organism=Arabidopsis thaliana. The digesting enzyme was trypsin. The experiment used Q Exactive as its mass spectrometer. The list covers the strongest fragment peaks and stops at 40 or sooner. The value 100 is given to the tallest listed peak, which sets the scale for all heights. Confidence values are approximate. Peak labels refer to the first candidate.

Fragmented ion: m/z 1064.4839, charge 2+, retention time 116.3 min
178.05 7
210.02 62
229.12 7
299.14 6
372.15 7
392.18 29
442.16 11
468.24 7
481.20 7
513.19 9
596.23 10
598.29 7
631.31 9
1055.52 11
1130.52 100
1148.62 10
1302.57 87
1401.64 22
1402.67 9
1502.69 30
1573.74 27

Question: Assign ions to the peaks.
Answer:
  468.24 y_4
  631.31 y_5 +Y
  1130.52 y_9
  1302.57 y_11 +GD
  1401.64 y_12 +V
  1502.69 y_13 +T
  1573.74 y_14 +A
  229.12 b_2 +ID
  392.18 b_3 +Y
  442.16 internal DYY

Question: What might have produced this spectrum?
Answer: IDYYATVGDPLC[Carbamidomethyl]EYSYAK
Reliability: 0.99

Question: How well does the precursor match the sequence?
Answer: By calculation the m/z is 1064.4826, which means an error of +1.2 ppm.

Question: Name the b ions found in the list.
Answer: b2 and b3.

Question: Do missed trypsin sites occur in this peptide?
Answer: No missed cleavages.